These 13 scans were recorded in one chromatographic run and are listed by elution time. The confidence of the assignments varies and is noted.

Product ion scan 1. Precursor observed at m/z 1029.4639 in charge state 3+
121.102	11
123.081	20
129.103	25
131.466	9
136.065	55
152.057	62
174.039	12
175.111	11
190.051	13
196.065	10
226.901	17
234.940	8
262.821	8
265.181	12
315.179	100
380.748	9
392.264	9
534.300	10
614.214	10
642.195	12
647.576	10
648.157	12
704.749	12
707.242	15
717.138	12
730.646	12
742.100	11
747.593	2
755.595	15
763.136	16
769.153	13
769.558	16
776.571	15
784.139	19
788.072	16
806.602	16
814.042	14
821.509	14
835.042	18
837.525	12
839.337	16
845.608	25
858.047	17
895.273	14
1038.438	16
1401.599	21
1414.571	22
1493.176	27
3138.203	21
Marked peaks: no ion series assigned
Assignment: none found

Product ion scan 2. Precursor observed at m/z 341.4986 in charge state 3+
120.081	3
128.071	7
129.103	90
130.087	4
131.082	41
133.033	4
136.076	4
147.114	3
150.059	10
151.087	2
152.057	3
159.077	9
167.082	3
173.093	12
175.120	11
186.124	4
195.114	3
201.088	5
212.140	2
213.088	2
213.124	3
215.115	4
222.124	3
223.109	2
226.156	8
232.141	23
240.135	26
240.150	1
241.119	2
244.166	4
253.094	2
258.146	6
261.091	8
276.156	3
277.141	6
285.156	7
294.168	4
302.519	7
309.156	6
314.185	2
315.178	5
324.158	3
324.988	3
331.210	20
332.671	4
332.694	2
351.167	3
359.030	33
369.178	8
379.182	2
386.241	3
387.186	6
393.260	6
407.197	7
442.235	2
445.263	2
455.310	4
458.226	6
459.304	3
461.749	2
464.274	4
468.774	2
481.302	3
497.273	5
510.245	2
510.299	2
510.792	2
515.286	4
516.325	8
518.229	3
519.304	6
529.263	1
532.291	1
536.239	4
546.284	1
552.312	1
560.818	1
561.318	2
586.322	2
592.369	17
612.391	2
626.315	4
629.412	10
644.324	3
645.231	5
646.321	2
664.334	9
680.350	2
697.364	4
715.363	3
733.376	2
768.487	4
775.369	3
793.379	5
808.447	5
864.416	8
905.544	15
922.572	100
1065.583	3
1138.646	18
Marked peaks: 131.082 = a2, 150.059 = y1, 664.334 = y5, 159.077 = b2, 864.416 = y7, 261.091 = y2-H2O, 407.197 = y3, 793.379 = y6, 536.239 = y4, 332.671 = y5(2+), 775.369 = y6-H2O, 324.158 = y5-NH3(2+), 518.229 = y4-H2O, 646.321 = y5-H2O
Assignment: SAAEKEKEM - 0.99
Bonds covered: 6 of 8 | Source protein: FXYD domain-containing ion transport regulator 6 (FXYD6, Q9H0Q3)

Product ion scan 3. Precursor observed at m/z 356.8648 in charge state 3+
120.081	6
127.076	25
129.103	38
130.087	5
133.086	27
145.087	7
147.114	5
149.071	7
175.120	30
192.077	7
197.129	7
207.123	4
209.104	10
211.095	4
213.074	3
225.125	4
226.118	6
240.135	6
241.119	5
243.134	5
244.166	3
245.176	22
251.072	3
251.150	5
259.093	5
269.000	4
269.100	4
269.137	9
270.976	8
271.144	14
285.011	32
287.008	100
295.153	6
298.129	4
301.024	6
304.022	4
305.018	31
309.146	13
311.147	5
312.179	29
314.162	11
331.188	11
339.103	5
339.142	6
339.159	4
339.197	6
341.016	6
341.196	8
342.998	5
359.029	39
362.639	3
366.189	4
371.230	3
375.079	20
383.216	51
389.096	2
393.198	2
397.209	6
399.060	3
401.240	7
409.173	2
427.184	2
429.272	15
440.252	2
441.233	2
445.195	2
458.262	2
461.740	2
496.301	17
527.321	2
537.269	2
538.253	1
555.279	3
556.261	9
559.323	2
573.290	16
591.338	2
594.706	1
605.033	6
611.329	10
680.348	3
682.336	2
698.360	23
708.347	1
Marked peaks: 383.216 = y3, 175.120 = y1, 312.179 = y2, 698.360 = y6, 496.301 = y4, 573.290 = b5, 611.329 = y5, 556.261 = b5-NH3, 295.153 = y2-NH3, 240.135 = b2-H2O, 241.119 = b2-NH3, 366.189 = y3-NH3, 371.230 = b3, 555.279 = b5-H2O, 680.348 = y6-H2O, 458.262 = b4, 440.252 = b4-H2O, 461.740 = y8-H2O(2+), 441.233 = b4-NH3, 445.195 = internal-ELSD
Assignment: KELSDIAHR - 0.99
Bonds covered: 6 of 8 | Source protein: Fructose-bisphosphate aldolase A (ALDOA, P04075)

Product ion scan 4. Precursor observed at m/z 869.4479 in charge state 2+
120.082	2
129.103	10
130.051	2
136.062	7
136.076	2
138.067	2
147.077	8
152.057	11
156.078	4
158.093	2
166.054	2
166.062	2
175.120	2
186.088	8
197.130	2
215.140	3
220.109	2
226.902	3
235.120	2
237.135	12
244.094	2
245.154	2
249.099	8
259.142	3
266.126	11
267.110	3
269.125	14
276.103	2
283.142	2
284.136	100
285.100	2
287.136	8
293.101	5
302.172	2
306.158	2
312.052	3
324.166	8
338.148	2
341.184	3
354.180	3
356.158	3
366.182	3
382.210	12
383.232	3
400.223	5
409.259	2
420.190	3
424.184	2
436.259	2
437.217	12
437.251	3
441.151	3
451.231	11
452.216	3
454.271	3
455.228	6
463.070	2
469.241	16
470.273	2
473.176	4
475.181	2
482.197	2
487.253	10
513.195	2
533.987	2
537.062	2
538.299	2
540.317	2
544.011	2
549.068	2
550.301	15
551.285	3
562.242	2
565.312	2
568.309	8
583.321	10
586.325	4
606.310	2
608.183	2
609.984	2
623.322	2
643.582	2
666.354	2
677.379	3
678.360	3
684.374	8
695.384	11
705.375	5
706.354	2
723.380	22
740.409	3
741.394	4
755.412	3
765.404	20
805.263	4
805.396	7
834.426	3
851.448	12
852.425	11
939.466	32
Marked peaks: no ion series assigned
Assignment: unknown

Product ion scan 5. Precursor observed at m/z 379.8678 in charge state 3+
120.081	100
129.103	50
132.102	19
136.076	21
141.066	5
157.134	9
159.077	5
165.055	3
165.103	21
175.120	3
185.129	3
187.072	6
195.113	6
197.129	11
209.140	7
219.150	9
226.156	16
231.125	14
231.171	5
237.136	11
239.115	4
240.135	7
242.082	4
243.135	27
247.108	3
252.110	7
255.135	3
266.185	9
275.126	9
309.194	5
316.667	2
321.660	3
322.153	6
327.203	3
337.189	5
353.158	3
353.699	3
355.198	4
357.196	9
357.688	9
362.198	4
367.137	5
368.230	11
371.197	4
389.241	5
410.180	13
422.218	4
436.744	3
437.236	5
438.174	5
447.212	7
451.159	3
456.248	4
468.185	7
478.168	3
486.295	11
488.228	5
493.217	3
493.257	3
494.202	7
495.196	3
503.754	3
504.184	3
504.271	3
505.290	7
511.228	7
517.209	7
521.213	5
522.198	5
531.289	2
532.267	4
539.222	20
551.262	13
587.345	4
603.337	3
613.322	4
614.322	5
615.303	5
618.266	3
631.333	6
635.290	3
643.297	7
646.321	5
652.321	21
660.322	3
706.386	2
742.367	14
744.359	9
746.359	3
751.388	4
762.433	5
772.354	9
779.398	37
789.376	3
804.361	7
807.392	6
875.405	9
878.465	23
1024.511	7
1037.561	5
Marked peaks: no ion series assigned
Assignment: unassigned

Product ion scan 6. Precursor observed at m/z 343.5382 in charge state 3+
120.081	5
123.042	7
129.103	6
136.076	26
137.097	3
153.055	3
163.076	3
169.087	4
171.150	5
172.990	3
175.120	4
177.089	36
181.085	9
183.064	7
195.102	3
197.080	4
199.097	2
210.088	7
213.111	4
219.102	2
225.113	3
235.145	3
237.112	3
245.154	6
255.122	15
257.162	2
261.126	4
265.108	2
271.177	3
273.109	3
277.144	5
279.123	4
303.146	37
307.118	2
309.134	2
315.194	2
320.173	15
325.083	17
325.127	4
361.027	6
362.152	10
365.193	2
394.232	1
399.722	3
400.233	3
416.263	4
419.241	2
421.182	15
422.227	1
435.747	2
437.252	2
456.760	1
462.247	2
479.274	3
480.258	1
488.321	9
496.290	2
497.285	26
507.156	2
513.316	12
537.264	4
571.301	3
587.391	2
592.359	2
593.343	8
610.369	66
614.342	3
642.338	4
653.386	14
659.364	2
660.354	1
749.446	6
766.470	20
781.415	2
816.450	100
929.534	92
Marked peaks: 929.534 = y8, 610.369 = y6, 136.076 = immonium Y, 766.470 = y7, 513.316 = y5, 593.343 = y6-NH3, 749.446 = y7-NH3, 416.263 = y4, 479.274 = internal-PPGAR, 235.145 = a2, 271.177 = y2-NH3, 419.241 = b3, 496.290 = y5-NH3, 257.162 = y5(2+), 456.760 = y8-NH3(2+)
Assignment: VYRPPGARL - 0.98
Bonds covered: 5 of 8 | Source protein: Protein CDV3 homolog (CDV3, Q9UKY7)

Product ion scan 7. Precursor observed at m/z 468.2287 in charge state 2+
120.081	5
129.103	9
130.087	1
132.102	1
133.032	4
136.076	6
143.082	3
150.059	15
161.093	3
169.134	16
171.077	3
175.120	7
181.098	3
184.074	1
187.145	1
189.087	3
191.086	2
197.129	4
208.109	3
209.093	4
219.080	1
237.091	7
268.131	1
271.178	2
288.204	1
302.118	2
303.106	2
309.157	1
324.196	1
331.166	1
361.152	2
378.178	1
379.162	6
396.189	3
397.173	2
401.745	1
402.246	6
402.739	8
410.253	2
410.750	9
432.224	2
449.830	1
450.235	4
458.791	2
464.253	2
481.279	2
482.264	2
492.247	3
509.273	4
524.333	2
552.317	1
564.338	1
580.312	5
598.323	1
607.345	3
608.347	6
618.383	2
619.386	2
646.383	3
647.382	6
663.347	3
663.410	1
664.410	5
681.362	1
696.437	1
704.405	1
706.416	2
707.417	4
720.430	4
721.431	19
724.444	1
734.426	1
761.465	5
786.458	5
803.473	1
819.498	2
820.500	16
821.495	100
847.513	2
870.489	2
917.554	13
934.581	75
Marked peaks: 150.059 = y1, 237.091 = y2, 580.312 = b6-H2O, 509.273 = b5-H2O, 209.093 = b2-NH3, 208.109 = b2-H2O, 396.189 = b4-H2O, 397.173 = b4-NH3, 219.080 = y2-H2O, 598.323 = b6, 681.362 = b7-H2O
Assignment: QPSTIATSM - 0.80; else anything else - 0.20

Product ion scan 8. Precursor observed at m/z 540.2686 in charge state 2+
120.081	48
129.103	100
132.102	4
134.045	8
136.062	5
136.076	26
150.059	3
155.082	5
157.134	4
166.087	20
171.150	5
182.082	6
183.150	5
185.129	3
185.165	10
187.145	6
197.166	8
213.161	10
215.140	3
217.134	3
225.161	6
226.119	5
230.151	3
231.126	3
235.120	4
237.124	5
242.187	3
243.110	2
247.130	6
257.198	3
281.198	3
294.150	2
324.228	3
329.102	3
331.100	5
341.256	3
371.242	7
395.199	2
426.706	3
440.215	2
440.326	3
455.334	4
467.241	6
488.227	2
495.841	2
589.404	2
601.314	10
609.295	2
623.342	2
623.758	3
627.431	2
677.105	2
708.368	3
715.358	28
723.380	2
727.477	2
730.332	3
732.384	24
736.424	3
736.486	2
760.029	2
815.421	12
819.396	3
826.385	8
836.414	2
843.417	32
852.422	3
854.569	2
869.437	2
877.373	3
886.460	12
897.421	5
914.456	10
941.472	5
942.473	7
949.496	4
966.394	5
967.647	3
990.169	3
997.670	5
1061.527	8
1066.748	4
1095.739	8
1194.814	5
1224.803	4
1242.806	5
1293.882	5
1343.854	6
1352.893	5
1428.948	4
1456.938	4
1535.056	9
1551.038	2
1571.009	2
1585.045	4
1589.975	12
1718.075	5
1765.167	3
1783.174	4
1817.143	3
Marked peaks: 120.081 = immonium F, 843.417 = b7, 715.358 = b6, 166.087 = y1, 886.460 = a8, 815.421 = a7, 914.456 = b8, 601.314 = b5, 826.385 = b7-NH3, 237.124 = y2, 897.421 = b8-NH3, 157.134 = a2, 185.129 = b2, 488.227 = internal-ARME
Assignment: LARMENQAF - 0.85; else anything else - 0.15
Bonds covered: 5 of 8 | Source protein: Translocating chain-associated membrane protein 2 (TRAM2, Q15035)

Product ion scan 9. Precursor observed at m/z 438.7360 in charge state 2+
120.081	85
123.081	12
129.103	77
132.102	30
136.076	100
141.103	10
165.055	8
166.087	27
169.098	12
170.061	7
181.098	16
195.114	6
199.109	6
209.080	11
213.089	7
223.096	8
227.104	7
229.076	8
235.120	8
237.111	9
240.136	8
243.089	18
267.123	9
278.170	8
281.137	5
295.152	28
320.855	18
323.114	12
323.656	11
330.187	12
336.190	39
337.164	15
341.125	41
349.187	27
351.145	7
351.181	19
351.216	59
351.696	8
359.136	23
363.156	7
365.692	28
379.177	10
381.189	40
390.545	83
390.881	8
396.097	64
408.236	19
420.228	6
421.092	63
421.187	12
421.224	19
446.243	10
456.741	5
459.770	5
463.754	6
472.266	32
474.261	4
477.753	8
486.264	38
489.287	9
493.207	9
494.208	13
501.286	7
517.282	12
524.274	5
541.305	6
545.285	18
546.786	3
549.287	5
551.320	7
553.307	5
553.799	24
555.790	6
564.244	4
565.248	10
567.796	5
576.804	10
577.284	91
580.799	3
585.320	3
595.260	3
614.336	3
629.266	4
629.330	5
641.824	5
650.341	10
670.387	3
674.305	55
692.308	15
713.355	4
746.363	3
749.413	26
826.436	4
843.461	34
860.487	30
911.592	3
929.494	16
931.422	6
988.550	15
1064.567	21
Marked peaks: 577.284 = b6, 132.102 = y1, 349.187 = b4, 446.243 = b5, 195.114 = b2, 549.287 = a6
Assignment: PPGPPMAPL - 0.30; else anything else - 0.70

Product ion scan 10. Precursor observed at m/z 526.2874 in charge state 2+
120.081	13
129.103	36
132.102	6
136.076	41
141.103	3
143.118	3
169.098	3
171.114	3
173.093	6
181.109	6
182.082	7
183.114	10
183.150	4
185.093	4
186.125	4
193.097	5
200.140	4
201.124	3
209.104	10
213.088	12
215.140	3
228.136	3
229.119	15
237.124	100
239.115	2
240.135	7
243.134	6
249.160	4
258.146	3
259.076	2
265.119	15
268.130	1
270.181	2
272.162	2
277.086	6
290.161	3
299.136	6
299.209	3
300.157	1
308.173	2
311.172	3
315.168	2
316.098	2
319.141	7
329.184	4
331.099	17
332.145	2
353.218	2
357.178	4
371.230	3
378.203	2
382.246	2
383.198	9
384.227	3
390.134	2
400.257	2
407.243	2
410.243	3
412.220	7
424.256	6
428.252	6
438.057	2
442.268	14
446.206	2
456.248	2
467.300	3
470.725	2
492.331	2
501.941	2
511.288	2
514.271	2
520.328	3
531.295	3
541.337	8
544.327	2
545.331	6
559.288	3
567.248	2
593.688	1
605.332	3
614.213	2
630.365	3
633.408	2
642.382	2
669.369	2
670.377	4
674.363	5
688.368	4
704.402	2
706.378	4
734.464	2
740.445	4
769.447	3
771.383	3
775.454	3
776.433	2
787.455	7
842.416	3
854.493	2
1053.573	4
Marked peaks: 136.076 = immonium Y, 265.119 = y2-H2O, 183.114 = b2-NH3, 182.082 = y1, 428.252 = b4, 200.140 = b2, 410.243 = b4-H2O, 769.447 = b7, 378.203 = y3-H2O, 315.168 = b3, 400.257 = a4
Assignment: KADLEVLTY - 0.50; else anything else - 0.50

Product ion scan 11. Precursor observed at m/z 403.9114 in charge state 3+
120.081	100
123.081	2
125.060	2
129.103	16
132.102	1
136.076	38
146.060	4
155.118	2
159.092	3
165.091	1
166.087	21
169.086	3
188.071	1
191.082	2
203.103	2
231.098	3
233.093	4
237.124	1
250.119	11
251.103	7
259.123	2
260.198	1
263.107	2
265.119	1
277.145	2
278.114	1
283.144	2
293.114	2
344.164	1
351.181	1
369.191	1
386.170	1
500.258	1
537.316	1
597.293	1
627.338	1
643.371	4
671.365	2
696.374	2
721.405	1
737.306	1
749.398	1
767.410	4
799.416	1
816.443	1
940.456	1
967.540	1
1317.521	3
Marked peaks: no ion series assigned
Assignment: no confident match

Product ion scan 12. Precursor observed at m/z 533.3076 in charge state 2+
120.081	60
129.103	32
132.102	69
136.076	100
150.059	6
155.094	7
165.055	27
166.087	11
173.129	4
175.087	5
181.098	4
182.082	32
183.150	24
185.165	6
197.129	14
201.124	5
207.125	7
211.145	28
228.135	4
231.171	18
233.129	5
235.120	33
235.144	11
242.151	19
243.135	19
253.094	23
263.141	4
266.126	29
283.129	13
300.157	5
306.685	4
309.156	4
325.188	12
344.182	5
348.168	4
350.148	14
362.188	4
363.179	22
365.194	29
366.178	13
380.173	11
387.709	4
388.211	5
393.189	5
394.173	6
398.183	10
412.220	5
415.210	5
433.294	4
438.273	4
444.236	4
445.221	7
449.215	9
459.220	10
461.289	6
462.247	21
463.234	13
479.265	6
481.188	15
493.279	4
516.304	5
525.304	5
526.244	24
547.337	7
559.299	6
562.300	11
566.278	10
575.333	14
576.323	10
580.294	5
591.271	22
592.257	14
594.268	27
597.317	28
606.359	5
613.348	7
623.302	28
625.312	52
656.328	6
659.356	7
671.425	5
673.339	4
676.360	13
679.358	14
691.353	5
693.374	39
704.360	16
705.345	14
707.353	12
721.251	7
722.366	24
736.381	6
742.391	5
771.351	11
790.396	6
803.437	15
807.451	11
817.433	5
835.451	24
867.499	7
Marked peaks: 136.076 = immonium Y, 132.102 = y1, 625.312 = b5, 365.194 = internal-HQV, 597.317 = a5, 722.366 = b6, 526.244 = b4, 835.451 = b7, 363.179 = internal-PHQ, 462.247 = internal-PHQV, 231.171 = y2, 704.360 = b6-H2O, 705.345 = b6-NH3, 325.188 = internal-QVP, 380.173 = b3-H2O, 807.451 = a7, 398.183 = b3, 559.299 = internal-PHQVP, 233.129 = a2, 817.433 = b7-H2O, 438.273 = internal-QVPL
Assignment: YPHQVPLVL - 0.95
Bonds covered: 6 of 8 | Source protein: Proteasome activator complex subunit 4 (PSME4, Q14997)

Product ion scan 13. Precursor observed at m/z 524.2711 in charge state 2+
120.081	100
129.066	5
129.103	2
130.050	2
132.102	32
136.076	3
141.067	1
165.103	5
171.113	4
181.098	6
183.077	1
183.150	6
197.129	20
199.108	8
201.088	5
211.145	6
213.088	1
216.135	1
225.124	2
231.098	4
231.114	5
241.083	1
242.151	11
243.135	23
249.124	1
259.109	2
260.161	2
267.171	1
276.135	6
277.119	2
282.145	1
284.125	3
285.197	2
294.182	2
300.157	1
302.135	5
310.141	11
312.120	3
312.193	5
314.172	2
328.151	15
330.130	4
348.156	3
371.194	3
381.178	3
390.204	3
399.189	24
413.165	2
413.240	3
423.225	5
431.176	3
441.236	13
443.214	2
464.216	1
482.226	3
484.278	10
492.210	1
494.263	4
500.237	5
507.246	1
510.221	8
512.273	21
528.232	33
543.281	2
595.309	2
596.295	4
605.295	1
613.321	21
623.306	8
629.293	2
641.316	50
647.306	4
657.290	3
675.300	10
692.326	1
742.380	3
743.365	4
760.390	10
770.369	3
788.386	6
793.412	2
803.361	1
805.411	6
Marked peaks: 120.081 = immonium F, 641.316 = b6, 528.232 = internal-PTEAE, 132.102 = y1, 399.189 = internal-PTEA, 243.135 = y2-NH3, 512.273 = b5, 613.321 = a6, 328.151 = internal-PTE, 441.236 = b4, 310.141 = internal-PTE-H2O, 242.151 = y2-H2O, 760.390 = a7, 484.278 = a5, 675.300 = internal-PTEAEF, 199.108 = internal-PT, 623.306 = b6-H2O, 211.145 = b2, 276.135 = internal-FQ, 183.150 = a2, 788.386 = b7, 181.098 = internal-PT-H2O, 312.193 = b3, 302.135 = internal-TEA, 201.088 = internal-EA, 423.225 = b4-H2O, 330.130 = internal-EAE, 231.098 = internal-TE, 171.113 = internal-PT-CO, 494.263 = b5-H2O, 312.120 = internal-EAE-H2O, 284.125 = internal-TEA-H2O, 390.204 = y3-NH3, 770.369 = b7-H2O, 348.156 = internal-AEF, 413.240 = a4, 431.176 = internal-TEAE, 277.119 = internal-EF, 294.182 = b3-H2O, 259.109 = internal-EF-H2O, 260.161 = y2, 249.124 = internal-EF-CO, 183.077 = internal-EA-H2O, 213.088 = internal-TE-H2O
Assignment: LPTEAEFQL - 0.98
Bonds covered: 7 of 8 | Source protein: Terminal nucleotidyltransferase 5C (TENT5C, Q5VWP2)

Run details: The sample was obtained from Homo sapiens. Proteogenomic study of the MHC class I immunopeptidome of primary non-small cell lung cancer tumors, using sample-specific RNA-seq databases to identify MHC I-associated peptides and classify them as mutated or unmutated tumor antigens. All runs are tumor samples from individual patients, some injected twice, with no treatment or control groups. Conditions of this sample: material: lung tumor tissue; clinical group: non-small cell lung carcinoma; extract: MHC class I immunoprecipitation (W6/32), eluted peptides. The peptides were not produced by a protease digestion step. Acquisition instrument: orbitrap.